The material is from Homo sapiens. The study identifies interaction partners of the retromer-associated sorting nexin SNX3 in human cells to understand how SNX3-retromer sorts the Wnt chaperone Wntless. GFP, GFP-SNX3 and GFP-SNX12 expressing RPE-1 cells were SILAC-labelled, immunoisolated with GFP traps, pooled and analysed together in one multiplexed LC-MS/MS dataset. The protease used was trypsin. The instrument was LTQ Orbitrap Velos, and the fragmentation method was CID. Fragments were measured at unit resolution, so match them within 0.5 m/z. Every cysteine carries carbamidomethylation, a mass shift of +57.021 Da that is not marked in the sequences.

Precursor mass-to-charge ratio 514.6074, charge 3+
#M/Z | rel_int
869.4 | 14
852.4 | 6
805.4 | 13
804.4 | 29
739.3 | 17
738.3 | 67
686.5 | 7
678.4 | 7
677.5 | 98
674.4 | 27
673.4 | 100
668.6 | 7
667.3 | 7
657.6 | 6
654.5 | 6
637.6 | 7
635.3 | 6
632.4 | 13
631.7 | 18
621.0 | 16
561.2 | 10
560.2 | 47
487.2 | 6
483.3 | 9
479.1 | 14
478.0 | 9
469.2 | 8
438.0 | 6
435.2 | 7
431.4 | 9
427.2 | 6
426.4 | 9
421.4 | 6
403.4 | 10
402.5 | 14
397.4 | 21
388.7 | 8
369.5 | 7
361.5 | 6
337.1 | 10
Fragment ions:
  337.1 y5++
  402.5 y6++
  426.4 b8-H2O++
  431.4 y3
  435.2 b8++
  560.2 y4
  561.2 y4 M+1
  621.0 y10++
  667.3 b6
  673.4 y5
  674.4 y5 M+1
  677.5 y11++
  738.3 b7
  739.3 b7 M+1
  804.4 y6
  805.4 y6 M+1
  852.4 b8-NH3
  869.4 b8
Best match: GMLK(+8)DNAMLEYLK(+8)
Confidence: 99%
Molecular formula: C55[13C]12H112N12[15N]4O20S2
Calculated mass: 1540.7964 Da
Share of listed intensity explained: 72%
From protein: Ezrin (EZR, P15311)
Organism: Homo sapiens
Order not fixed by the main ion series: G1-M2, K4-N6, Y11-K13